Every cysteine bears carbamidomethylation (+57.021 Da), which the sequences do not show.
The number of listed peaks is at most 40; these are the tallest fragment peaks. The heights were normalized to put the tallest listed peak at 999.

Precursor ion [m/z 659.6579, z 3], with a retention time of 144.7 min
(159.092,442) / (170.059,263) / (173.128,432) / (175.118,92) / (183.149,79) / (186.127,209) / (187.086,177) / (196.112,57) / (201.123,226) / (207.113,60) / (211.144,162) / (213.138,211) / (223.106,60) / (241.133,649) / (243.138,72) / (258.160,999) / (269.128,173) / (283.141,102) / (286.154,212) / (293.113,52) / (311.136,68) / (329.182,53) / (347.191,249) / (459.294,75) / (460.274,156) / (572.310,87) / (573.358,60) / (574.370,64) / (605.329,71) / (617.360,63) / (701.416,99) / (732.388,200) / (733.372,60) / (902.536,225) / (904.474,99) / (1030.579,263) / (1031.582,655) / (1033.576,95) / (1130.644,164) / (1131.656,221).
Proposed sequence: SLYAFYEAQTADSAAQIK
Confidence: very likely, 90%
Other candidates: none found
Monoisotopic mass: 1975.9527 Da
Precursor mass error: -0.4 ppm
From protein: PslE (pslE, Q9I1N4)
Location: 204-221
Organism: Pseudomonas aeruginosa
Fragment annotation: 173.128 (a2+), 201.123 (b2+), 459.294 (y4+), 617.360 (y6+), 732.388 (y7+), 904.474 (y9+)
Probably mixed in: WVESIQLLAEK/2 at m/z 658.37, with 286.154 (b2+), 347.191 (y3+), 460.274 (y4+), 573.358 (y5+), 701.416 (y6+), 1030.579 (y9+)

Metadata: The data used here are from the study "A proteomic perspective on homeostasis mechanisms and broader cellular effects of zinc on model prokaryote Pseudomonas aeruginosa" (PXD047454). The sample comes from Pseudomonas aeruginosa PAO1. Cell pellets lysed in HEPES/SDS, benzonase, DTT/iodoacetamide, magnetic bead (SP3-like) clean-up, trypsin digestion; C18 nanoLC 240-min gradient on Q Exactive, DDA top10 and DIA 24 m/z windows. Sample conditions: material: cells; medium: M9 minimal medium; time: 16 h (mid-log phase). The peptides come from proteins digested with trypsin. The mass spectrometer used for acquisition was Q Exactive.